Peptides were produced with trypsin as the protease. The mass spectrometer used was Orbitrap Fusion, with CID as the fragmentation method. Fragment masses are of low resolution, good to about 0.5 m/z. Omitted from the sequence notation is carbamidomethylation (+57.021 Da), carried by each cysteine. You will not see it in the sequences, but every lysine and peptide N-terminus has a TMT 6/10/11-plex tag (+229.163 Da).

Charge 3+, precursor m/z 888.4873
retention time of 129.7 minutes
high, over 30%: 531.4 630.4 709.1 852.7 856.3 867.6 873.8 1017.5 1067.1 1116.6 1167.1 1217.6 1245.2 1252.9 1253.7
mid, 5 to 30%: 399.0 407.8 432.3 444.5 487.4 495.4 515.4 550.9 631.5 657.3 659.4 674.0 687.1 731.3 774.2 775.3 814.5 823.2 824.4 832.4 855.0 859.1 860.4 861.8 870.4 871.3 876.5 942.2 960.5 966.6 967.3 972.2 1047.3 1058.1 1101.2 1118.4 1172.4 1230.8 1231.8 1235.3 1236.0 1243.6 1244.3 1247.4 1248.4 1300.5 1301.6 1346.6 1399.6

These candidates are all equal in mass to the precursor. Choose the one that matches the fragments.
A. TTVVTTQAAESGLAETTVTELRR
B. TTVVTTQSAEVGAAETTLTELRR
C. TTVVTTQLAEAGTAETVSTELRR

The answer is B, TTVVTTQSAEVGAAETTLTELRR. Tally of matched b and y ions: 16 for A, 22 for B and 17 for C.

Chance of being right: 99%
Assigned peaks: 432.3 (b2), 495.4 (y8++), 531.4 (b3), 630.4 (b4), 631.5 (b4 isotope), 657.3 (y5-NH3), 659.4 (y12++), 709.1 (y13++), 731.3 (b5), 814.5 (b6-H2O), 832.4 (b6), 852.7 (y16++), 870.4 (y7-H2O), 960.5 (b7), 967.3 (y18++), 1017.5 (y19++), 1067.1 (y20++), 1116.6 (y21++), 1118.4 (y9 or b9), 1167.1 (y22++ or b21++), 1245.2 (b22++), 1247.4 (b10), 1248.4 (b10 isotope), 1346.6 (b11)